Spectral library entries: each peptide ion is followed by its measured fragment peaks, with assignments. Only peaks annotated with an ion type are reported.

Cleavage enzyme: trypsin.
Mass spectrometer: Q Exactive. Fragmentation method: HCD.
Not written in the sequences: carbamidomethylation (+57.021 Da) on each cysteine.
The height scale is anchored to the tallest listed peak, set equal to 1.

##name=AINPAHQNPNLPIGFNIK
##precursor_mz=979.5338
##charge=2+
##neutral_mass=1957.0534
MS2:
  147.113 | 0.207 y1+
  157.133 | 0.286 a2+
  183.149 | 0.198 int(LP-CO)
  185.128 | 0.256 b2+
  200.139 | 0.150 int(IN-CO)
  211.144 | 0.105 int(LP)
  212.103 | 0.262 int(NP)
  228.134 | 0.094 int(IN)
  260.196 | 0.199 y2+
  266.125 | 0.166 int(HQ)
  268.165 | 0.179 int(PIG)
  283.139 | 0.136 int(NPA)
  299.171 | 0.359 b3+
  306.156 | 0.116 int(PAH)
  319.139 | 0.200 int(GFN)
  325.187 | 0.158 int(INP)
  357.213 | 0.137 y3-NH3+
  374.239 | 0.350 y3+
  380.167 | 0.146 int(HQN)
  396.224 | 0.123 b4+
  434.214 | 0.165 int(PAHQ)
  467.260 | 0.121 b5+
  521.308 | 0.146 y4+
  529.278 | 0.245 int(PIGFN)
  548.257 | 0.312 int(PAHQN)
  576.325 | 0.224 a6+
  578.329 | 0.563 y5+
  604.319 | 0.307 b6+
  642.360 | 0.222 int(PIGFNI)
  732.377 | 0.359 b7+
  746.406 | 0.152 y13++
  746.908 | 0.214 y13++ isotope
  771.442 | 0.100 y7-NH3+
  788.465 | 1.000 y7+
  830.455 | 0.213 y15++
  830.952 | 0.387 y15++ isotope
  846.420 | 0.430 b8+
  901.549 | 0.111 y8+
  1057.516 | 0.134 b10+
  1112.646 | 0.551 y10+
  1142.607 | 0.128 a11+
  1170.601 | 0.476 b11+
  1226.687 | 0.272 y11+
  1337.728 | 0.129 y12-NH3+
  1338.723 | 0.160 y12-NH3+ isotope
  1354.749 | 0.123 y12+
  1355.749 | 0.160 y12+ isotope
  1491.808 | 0.127 y13+
  1492.809 | 0.184 y13+ isotope
Certainty: near certain, 99%

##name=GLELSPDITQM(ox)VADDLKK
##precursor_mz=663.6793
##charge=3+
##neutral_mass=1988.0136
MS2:
  143.118 | 1.000 a2+
  147.113 | 0.109 y1+
  157.097 | 0.046 int(SP-CO)
  171.113 | 0.592 b2+
  173.128 | 0.088 int(LS-CO)
  185.092 | 0.094 int(SP)
  197.128 | 0.081 int(IT-H2O)
  201.123 | 0.127 int(LS)
  213.087 | 0.386 int(PD)
  215.139 | 0.202 int(IT)
  225.123 | 0.057 int(LE-H2O)
  230.113 | 0.056 int(TQ)
  242.186 | 0.042 int(LK)
  243.134 | 0.111 int(LE)
  272.160 | 0.037 a3+
  275.208 | 0.105 y2+
  282.107 | 0.036 int(SPD-H2O)
  298.176 | 0.057 int(LSP)
  300.119 | 0.250 int(SPD)
  300.155 | 0.305 b3+
  302.098 | 0.041 int(ADD)
  326.171 | 0.128 int(PDI)
  388.291 | 0.113 y3+
  413.203 | 0.077 int(LSPD)
  427.217 | 0.038 int(ELSP)
  503.318 | 0.112 y4+
  555.278 | 0.040 int(PDITQ)
  582.799 | 0.037 y10++
  618.346 | 0.091 y5+
  639.343 | 0.056 y11++
  689.382 | 0.179 y6+
  696.856 | 0.040 y12++
  697.354 | 0.043 y12++ isotope
  713.382 | 0.129 y13-CH4SO++
  745.381 | 0.341 y13++
  756.899 | 0.058 y14-CH4SO++
  788.450 | 0.126 y7+
  788.897 | 0.129 y14++
  789.394 | 0.145 y14++ isotope
  871.487 | 0.092 y8-CH4SO+
  935.486 | 0.118 y8+
  999.546 | 0.039 y9-CH4SO+
  1046.519 | 0.043 y9-NH3+
  1063.544 | 0.076 y9+
  1100.594 | 0.136 y10-CH4SO+
  1164.592 | 0.213 y10+
  1277.678 | 0.044 y11+
  1392.708 | 0.046 y12+
  1489.760 | 0.038 y13+
Certainty: near certain, 99%

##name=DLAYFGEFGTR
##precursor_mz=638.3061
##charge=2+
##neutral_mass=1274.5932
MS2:
  88.040 | 0.028 a1+
  102.055 | 0.078 imm. E
  120.081 | 0.148 imm. F
  136.076 | 0.441 imm. Y
  157.134 | 0.022 int(LA-CO)
  158.092 | 0.028 y1-NH3+
  159.076 | 0.018 int(GT)
  175.119 | 0.085 y1+
  185.128 | 0.017 int(LA)
  187.071 | 0.033 int(GE)
  201.123 | 1.000 a2+
  205.097 | 0.022 int(FG)
  207.113 | 0.156 int(AY-CO)
  229.118 | 0.967 b2+
  235.108 | 0.067 int(AY)
  282.145 | 0.016 b3-H2O+
  300.155 | 0.468 b3+
  316.162 | 0.019 y3-NH3+
  333.188 | 0.054 y3+
  334.140 | 0.035 int(FGE)
  480.257 | 0.158 y4+
  497.204 | 0.019 int(YFGE)
  609.299 | 0.044 y5+
  666.320 | 0.429 y6+
  813.389 | 0.596 y7+
  976.452 | 0.342 y8+
  1047.490 | 0.239 y9+
Certainty: near certain, 99%